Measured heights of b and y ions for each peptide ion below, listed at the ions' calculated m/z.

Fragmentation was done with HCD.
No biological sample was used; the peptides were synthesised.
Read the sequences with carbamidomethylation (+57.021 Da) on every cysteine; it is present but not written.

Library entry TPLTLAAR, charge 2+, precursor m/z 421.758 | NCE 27
peak 175.119 25 = y1
peak 199.108 26 = b2
peak 312.192 10 = b3
peak 317.193 13 = y3
peak 371.235 100 = y7(2+)
peak 430.277 33 = y4
peak 531.325 96 = y5
peak 644.409 60 = y6
peak 741.462 11 = y7

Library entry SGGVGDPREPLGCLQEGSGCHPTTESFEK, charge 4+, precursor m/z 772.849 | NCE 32
peak 145.061 17 = b2
peak 147.113 13 = y1
peak 202.082 47 = b3
peak 276.155 8 = y2
peak 301.151 16 = b4
peak 358.172 3 = b5
peak 359.173 1 = y9(3+)
peak 423.224 6 = y3
peak 428.201 2 = b9(2+)
peak 469.727 4 = y8(2+)
peak 473.199 7 = b6
peak 510.256 12 = y4
peak 533.270 1 = b11(2+)
peak 538.256 6 = y9(2+)
peak 561.781 1 = b12(2+)
peak 618.272 2 = y10(2+)
peak 639.298 3 = y5
peak 641.796 5 = b13(2+)
peak 646.782 6 = y11(2+)
peak 656.281 1 = y17(3+)
peak 690.298 7 = y12(2+)
peak 698.338 2 = b14(2+)
peak 718.809 31 = y13(2+)
peak 726.353 2 = b8
peak 740.346 4 = y6
peak 745.333 2 = y20(3+)
peak 762.367 2 = b15(2+)
peak 783.330 24 = y14(2+)
peak 826.888 4 = b16(2+)
peak 840.381 10 = y22(3+)
peak 841.394 6 = y7
peak 847.360 10 = y15(2+)
peak 855.396 7 = b9
peak 855.399 7 = b17(2+)
peak 872.732 100 = y23(3+)
peak 903.902 9 = y16(2+)
peak 930.082 9 = y25(3+)
peak 938.447 43 = y8
peak 963.104 2 = y26(3+)
peak 982.112 4 = y27(3+)
peak 983.917 2 = y17(2+)
peak 1001.119 2 = y28(3+)
peak 1012.428 7 = y18(2+)
peak 1065.532 5 = b11
peak 1068.970 1 = y19(2+)
peak 1075.505 5 = y9
peak 1117.496 1 = y20(2+)
peak 1122.554 4 = b12
peak 1235.536 7 = y10
peak 1282.584 4 = b13
peak 1292.558 4 = y11
peak 1379.590 1 = y12
peak 1395.669 3 = b14
peak 1436.611 4 = y13
peak 1565.654 2 = y14
peak 1693.712 1 = y15

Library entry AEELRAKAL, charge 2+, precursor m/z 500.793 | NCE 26
peak 132.102 9 = y1
peak 201.087 43 = b2
peak 203.139 35 = y2
peak 330.130 11 = b3
peak 331.234 3 = y3
peak 336.232 3 = y6(2+)
peak 399.727 21 = b7(2+)
peak 400.753 24 = y7(2+)
peak 402.271 4 = y4
peak 435.246 100 = b8(2+)
peak 443.214 2 = b4
peak 465.274 19 = y8(2+)
peak 558.372 10 = y5
peak 599.315 6 = b5
peak 670.352 6 = b6
peak 671.456 15 = y6
peak 798.447 44 = b7
peak 800.499 37 = y7
peak 869.484 6 = b8
peak 929.541 3 = y8

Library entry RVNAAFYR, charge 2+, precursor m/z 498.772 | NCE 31
peak 175.119 99 = y1
peak 256.177 3 = b2
peak 338.182 5 = y2
peak 370.220 6 = b3
peak 441.257 13 = b4
peak 485.251 6 = y3
peak 512.294 56 = b5
peak 556.288 9 = y4
peak 627.325 14 = y5
peak 659.362 100 = b6
peak 741.368 51 = y6
peak 822.426 54 = b7
peak 840.436 70 = y7

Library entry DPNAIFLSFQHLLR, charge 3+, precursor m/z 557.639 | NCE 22
peak 175.119 2 = y1
peak 213.087 12 = b2
peak 269.677 2 = y4(2+)
peak 288.203 2 = y2
peak 327.130 12 = b3
peak 333.706 1 = y5(2+)
peak 398.167 39 = b4
peak 401.287 3 = y3
peak 407.240 5 = y6(2+)
peak 450.756 19 = y7(2+)
peak 507.298 26 = y8(2+)
peak 511.251 16 = b5
peak 538.346 7 = y4
peak 580.832 100 = y9(2+)
peak 635.814 1 = b11(2+)
peak 637.374 100 = y10(2+)
peak 658.320 4 = b6
peak 666.405 3 = y5
peak 672.893 46 = y11(2+)
peak 729.914 47 = y12(2+)
peak 771.404 3 = b7
peak 778.441 1 = y13(2+)
peak 813.473 3 = y6
peak 858.436 2 = b8
peak 900.505 7 = y7
peak 1013.589 2 = y8
peak 1160.657 2 = y9

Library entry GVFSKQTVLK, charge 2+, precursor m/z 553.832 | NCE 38
peak 147.113 100 = y1
peak 157.097 44 = b2
peak 260.197 69 = y2
peak 304.166 19 = b3
peak 324.179 1 = b6(2+)
peak 358.737 11 = y6(2+)
peak 359.265 14 = y3
peak 374.703 1 = b7(2+)
peak 391.198 10 = b4
peak 402.253 27 = y7(2+)
peak 460.313 36 = y4
peak 475.787 42 = y8(2+)
peak 519.293 5 = b5
peak 525.321 4 = y9(2+)
peak 588.372 33 = y5
peak 647.351 13 = b6
peak 716.466 29 = y6
peak 748.399 21 = b7
peak 803.499 55 = y7
peak 847.467 7 = b8
peak 950.567 37 = y8
peak 960.551 1 = b9

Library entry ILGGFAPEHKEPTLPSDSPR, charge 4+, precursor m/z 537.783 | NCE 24
peak 227.175 18 = b2
peak 329.661 46 = y6(2+)
peak 359.204 4 = y3
peak 474.231 3 = y4
peak 485.254 4 = y9(2+)
peak 497.605 2 = b14(3+)
peak 530.602 4 = y14(3+)
peak 554.281 2 = y15(3+)
peak 561.263 7 = y5
peak 622.311 4 = y17(3+)
peak 641.318 100 = y18(3+)
peak 658.315 33 = y6
peak 679.013 26 = y19(3+)
peak 682.352 3 = y12(2+)
peak 689.362 10 = b13(2+)
peak 745.904 9 = b14(2+)
peak 771.400 2 = y7
peak 795.400 15 = y14(2+)
peak 830.918 2 = y15(2+)
peak 961.474 1 = y18(2+)

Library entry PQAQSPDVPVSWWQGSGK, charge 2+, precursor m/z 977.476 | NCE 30
peak 147.113 2 = y1
peak 204.134 8 = y2
peak 226.119 100 = b2
peak 291.166 9 = y3
peak 297.156 60 = b3
peak 348.188 28 = y4
peak 425.214 31 = b4
peak 476.246 25 = y5
peak 512.246 29 = b5
peak 662.326 46 = y6
peak 721.857 2 = y13(2+)
peak 724.326 18 = b7
peak 823.394 21 = b8
peak 848.405 16 = y7
peak 920.447 2 = b9
peak 935.437 35 = y8
peak 1019.516 3 = b10
peak 1034.505 3 = y9
peak 1131.558 89 = y10
peak 1230.627 16 = y11
peak 1345.654 2 = y12
peak 1442.706 37 = y13
peak 1529.738 12 = y14

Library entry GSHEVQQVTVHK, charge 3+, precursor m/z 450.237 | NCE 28
peak 145.061 1 = b2
peak 147.113 10 = y1
peak 242.648 8 = y4(2+)
peak 255.619 3 = b5(2+)
peak 282.120 9 = b3
peak 284.172 36 = y2
peak 292.182 8 = y5(2+)
peak 319.648 23 = b6(2+)
peak 356.211 5 = y6(2+)
peak 383.240 16 = y3
peak 383.678 24 = b7(2+)
peak 411.162 24 = b4
peak 433.212 8 = b8(2+)
peak 483.736 6 = b9(2+)
peak 484.288 100 = y4
peak 510.231 34 = b5
peak 534.296 6 = y9(2+)
peak 583.356 51 = y5
peak 602.825 4 = y10(2+)
peak 638.289 32 = b6
peak 711.415 21 = y6
peak 766.348 28 = b7
peak 865.416 2 = b8